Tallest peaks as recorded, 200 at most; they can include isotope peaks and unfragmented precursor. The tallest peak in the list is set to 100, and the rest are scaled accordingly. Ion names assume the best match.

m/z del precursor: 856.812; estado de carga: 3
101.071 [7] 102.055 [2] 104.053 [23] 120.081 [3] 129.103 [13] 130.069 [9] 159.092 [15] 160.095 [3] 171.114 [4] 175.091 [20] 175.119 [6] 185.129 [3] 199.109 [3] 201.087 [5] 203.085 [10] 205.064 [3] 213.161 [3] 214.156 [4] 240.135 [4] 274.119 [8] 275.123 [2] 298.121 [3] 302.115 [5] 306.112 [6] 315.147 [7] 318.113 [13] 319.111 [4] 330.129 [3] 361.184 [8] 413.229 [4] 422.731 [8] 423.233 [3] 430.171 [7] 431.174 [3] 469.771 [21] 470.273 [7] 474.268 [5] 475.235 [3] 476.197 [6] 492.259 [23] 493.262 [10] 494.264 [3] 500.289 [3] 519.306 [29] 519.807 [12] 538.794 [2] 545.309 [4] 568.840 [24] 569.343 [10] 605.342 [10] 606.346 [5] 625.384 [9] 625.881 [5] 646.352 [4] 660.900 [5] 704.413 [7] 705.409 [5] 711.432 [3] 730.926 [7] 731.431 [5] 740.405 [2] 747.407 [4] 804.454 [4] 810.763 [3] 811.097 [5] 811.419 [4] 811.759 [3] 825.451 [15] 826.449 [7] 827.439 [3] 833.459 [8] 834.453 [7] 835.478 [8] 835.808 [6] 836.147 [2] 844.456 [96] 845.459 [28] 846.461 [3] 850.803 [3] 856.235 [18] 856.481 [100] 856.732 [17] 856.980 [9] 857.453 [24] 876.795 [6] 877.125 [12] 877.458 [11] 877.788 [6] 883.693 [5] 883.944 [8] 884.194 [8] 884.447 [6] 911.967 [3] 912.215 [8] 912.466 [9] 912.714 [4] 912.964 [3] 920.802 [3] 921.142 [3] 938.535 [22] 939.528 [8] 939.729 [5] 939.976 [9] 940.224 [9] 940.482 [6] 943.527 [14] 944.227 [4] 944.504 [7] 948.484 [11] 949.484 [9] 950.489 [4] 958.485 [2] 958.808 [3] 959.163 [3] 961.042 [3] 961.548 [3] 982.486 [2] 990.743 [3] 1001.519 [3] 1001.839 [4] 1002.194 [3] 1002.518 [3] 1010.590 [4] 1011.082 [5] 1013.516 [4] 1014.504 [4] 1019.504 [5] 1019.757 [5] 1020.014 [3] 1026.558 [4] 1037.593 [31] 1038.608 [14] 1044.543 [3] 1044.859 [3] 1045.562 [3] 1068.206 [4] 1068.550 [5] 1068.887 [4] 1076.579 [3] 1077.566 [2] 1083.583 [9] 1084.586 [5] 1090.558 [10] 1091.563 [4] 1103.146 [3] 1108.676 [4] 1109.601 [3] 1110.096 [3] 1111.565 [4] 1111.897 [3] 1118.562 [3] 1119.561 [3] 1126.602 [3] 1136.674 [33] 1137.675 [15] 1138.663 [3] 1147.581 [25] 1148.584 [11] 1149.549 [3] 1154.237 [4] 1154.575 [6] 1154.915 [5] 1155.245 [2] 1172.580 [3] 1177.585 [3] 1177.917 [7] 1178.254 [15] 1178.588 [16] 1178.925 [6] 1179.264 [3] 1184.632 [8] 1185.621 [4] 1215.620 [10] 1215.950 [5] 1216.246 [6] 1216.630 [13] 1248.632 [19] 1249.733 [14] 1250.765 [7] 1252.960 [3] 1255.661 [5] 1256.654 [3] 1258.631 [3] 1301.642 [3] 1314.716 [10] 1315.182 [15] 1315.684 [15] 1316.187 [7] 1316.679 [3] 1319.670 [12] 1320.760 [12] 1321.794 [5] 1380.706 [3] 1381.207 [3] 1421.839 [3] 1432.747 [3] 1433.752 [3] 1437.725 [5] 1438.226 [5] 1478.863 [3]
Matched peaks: no ion series assigned
Best candidate: none found
Neutral mass: 2567.414 Da

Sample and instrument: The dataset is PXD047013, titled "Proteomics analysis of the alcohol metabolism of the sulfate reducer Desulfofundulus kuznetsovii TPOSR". The sample was prepared from Desulfofundulus sp. TPOSR. Cell pellets sonicated in Tris-HCl, reduced (DTT), denatured (urea), alkylated (acrylamide), protein aggregation capture on magnetic beads, trypsin digestion, C8 cleanup; nanoLC C18 50 min gradient, Orbitrap Exploris 480 MS/MS, label-free quantification. Conditions of this sample: strain: TPOSR (DSM 110707); genome: GCF_011393055.1; material: cells; treatment: lactate (20 mM) as electron donor; time: mid-exponential phase. Peptides were produced with trypsin as the protease. The instrument in this experiment was Orbitrap Exploris 480; ions were fragmented by HCD.